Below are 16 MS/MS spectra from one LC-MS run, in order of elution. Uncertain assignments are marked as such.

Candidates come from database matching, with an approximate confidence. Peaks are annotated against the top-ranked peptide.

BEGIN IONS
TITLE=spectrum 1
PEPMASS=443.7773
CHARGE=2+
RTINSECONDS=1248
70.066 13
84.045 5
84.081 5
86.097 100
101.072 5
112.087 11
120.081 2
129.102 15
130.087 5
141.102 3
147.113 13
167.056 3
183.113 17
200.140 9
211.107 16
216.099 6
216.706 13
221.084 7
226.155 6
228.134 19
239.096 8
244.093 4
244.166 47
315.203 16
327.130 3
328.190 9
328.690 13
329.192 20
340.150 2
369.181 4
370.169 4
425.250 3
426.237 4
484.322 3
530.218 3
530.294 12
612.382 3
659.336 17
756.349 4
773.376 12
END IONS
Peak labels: nothing assigned
Hits: unknown

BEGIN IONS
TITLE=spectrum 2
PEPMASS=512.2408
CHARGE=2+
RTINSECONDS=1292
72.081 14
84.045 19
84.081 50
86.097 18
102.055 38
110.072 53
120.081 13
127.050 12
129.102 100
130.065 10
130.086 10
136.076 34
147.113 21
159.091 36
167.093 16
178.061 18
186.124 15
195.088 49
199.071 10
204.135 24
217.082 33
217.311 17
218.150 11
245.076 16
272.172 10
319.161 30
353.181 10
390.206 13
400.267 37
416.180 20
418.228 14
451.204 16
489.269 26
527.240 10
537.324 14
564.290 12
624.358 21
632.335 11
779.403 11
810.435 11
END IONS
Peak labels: 147.113 = y1, 218.150 = y2, 632.335 = y5, 779.403 = y6, 390.206 = y6++, 245.076 = b2, 129.102 = y1-H2O, 130.086 = y1-NH3, 217.082 = a2, 84.045 = immonium E-H2O, 84.081 = immonium K-NH3, 102.055 = immonium E, 120.081 = immonium F
Hits:
1. DEFEERAK [65%]
Probable second peptide in the scan: GDKDPGEESEAVDGK (3+, m/z 511.56): 204.135 = y2, 319.161 = y3, 416.180 = b4, 418.228 = y4, 489.269 = y5

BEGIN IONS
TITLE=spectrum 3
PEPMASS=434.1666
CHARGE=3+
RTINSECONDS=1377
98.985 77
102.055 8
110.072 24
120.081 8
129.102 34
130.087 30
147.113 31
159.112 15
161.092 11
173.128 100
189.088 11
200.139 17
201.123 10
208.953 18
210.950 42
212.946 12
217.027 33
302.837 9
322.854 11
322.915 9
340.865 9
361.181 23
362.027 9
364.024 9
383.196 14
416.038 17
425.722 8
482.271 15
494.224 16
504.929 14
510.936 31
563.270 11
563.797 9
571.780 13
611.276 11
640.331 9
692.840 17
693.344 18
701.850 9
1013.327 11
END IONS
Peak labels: nothing assigned
Hits: not identified

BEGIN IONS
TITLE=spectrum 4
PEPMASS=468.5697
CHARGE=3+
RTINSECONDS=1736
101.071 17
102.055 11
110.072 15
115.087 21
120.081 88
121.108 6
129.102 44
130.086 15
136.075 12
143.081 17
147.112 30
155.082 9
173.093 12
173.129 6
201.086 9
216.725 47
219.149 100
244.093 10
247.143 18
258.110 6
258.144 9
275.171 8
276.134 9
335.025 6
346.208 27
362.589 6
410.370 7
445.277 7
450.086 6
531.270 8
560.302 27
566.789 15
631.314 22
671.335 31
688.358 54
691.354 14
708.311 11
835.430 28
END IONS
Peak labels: 147.112 = y1, 531.270 = y8++, 566.789 = y9++, 631.314 = y10++, 143.081 = b2, 129.102 = y1-H2O, 130.086 = y1-NH3, 115.087 = a2, 101.071 = immonium Q, 102.055 = immonium E
Hits:
1. AAEAEQEMQRIK [90%]
Modifications: none
Bond coverage: 4 of 11
From protein: Merlin (Nf2, P46662)
Protein positions: 402-413
Taxon: Mus musculus

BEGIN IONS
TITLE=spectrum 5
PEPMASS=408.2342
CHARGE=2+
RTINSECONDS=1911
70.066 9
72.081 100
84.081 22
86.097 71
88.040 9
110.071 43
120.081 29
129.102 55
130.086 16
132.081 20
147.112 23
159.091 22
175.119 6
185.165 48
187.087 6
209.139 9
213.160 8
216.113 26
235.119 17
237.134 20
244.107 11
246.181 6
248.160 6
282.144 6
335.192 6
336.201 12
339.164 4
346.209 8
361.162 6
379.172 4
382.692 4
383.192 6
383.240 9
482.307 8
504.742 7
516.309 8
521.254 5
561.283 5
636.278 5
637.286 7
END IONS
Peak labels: 147.112 = y1, 346.209 = y3, 516.309 = y5, 129.102 = y1-H2O, 130.086 = y1-NH3, 282.144 = b3-H2O, 339.164 = b4-H2O, 84.081 = immonium K-NH3, 86.097 = immonium L/I
Hits:
1. EGLGLAQK [60%]

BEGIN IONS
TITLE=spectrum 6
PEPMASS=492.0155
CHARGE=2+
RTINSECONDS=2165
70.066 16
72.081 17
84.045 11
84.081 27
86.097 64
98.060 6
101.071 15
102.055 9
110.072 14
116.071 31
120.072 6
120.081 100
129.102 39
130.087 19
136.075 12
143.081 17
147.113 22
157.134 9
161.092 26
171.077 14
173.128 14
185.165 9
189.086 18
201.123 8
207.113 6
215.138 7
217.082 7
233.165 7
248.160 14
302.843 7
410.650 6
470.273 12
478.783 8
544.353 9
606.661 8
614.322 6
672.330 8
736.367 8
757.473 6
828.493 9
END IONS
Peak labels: nothing assigned
Hits: not identified

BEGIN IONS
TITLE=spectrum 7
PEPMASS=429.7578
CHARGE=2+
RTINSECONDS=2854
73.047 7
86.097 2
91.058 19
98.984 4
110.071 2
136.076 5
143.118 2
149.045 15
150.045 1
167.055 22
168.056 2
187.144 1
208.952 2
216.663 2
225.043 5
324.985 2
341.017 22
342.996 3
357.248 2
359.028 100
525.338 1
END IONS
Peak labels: 357.248 = y3, 525.338 = y5, 143.118 = a2, 86.097 = immonium L/I, 136.076 = immonium Y
Hits:
1. GLYPAPLK [45%]

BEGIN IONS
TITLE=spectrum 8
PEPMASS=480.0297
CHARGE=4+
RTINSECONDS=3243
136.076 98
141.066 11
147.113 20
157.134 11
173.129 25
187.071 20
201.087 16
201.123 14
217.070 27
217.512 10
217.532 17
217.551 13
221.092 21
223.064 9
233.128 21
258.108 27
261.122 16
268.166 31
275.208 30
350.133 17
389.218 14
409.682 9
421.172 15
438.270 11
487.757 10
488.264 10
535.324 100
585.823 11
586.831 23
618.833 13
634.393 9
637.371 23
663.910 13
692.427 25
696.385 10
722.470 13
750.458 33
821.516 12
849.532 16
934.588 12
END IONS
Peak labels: nothing assigned
Hits: no confident match

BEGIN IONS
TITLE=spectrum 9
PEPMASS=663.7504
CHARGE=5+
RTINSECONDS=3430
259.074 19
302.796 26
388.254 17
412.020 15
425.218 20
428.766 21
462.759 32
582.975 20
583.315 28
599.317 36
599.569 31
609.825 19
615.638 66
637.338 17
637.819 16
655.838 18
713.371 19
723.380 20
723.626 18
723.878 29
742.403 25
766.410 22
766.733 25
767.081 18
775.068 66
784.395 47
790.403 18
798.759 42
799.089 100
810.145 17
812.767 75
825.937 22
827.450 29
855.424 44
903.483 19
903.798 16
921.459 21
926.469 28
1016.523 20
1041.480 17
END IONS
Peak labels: nothing assigned
Hits: unknown

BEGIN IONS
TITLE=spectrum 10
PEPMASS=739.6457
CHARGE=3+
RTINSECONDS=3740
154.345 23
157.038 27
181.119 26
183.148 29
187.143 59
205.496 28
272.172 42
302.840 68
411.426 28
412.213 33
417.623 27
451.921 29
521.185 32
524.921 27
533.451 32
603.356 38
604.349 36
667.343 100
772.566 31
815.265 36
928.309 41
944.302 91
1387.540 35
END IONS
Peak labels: nothing assigned
Hits: none found

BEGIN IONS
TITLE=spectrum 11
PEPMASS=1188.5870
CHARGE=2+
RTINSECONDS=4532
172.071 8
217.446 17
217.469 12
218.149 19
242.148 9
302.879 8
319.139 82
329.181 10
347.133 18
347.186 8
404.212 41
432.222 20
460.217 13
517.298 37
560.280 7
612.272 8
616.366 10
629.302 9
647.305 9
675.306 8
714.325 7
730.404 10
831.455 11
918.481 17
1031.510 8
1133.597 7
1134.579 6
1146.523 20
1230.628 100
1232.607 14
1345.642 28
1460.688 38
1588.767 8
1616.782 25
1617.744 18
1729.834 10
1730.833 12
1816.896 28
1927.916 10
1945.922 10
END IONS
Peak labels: 1031.510 = y8, 1146.523 = y9, 714.325 = b6, 1230.628 = b10, 1345.642 = b11
Hits:
1. AVWENNKKM[+15.9949]IDLHNEDYLK [30%]

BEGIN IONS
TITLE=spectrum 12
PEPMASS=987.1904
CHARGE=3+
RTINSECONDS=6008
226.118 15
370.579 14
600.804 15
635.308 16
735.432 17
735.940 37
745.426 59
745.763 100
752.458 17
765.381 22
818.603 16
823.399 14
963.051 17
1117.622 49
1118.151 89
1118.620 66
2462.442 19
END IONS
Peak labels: nothing assigned
Hits: no peptide assigned

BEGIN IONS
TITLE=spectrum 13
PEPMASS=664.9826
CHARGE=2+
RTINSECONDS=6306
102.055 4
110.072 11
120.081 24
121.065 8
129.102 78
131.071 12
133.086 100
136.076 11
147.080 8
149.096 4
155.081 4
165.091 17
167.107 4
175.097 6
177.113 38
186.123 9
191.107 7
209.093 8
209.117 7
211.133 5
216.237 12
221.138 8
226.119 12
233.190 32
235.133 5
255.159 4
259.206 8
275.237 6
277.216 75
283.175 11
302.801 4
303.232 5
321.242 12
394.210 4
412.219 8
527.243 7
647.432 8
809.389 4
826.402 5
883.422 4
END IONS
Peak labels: nothing assigned
Hits: unassigned

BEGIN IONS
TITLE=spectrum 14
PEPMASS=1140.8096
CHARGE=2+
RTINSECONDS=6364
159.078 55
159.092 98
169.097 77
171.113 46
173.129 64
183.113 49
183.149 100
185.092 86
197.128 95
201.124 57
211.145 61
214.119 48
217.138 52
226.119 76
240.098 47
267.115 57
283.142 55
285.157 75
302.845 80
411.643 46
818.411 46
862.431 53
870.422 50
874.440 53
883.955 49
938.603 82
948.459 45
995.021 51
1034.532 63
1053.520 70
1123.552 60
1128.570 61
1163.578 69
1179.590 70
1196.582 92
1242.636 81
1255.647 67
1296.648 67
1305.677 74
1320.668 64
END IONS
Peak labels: nothing assigned
Hits: none found

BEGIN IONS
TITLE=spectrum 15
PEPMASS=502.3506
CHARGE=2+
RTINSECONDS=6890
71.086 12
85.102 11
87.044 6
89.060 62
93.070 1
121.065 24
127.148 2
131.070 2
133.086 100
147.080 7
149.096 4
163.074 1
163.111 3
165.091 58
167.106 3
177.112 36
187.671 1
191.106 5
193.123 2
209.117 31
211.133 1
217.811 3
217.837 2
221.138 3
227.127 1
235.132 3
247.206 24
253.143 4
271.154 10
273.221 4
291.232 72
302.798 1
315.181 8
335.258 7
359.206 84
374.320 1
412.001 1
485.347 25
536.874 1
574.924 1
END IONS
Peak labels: nothing assigned
Hits: no confident match

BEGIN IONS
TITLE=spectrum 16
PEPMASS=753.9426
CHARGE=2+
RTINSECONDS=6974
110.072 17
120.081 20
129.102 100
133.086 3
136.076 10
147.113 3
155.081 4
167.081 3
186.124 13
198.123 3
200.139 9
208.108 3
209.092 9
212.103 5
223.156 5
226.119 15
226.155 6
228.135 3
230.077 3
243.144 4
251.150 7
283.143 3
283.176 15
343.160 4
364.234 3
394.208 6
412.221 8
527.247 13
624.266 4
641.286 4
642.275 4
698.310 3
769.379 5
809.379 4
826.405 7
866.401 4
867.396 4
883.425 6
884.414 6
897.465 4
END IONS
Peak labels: 147.113 = y1, 155.081 = b2, 226.119 = b3, 283.143 = b4, 129.102 = y1-H2O, 186.124 = y2-H2O, 208.108 = b3-H2O, 198.123 = a3
Hits:
1. GPAGLPWERLLIGK [45%]

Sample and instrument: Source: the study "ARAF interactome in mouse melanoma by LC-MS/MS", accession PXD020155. Sample organism: Mus musculus. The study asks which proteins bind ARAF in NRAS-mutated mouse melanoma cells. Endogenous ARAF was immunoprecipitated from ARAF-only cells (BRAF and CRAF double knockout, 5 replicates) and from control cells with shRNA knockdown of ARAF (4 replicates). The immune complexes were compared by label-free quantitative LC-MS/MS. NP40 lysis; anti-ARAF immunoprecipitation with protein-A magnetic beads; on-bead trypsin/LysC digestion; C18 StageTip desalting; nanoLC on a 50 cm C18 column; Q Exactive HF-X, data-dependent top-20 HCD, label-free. Experimental condition: strain: NRAS-mutated mouse melanoma cells; material: cultured melanoma cells; medium: HAM F-12 with 10% fetal bovine serum; extract: anti-ARAF immunoprecipitation, on-bead tryptic digest. Digest: trypsin. Instrument and fragmentation method: Q Exactive HF-X, HCD.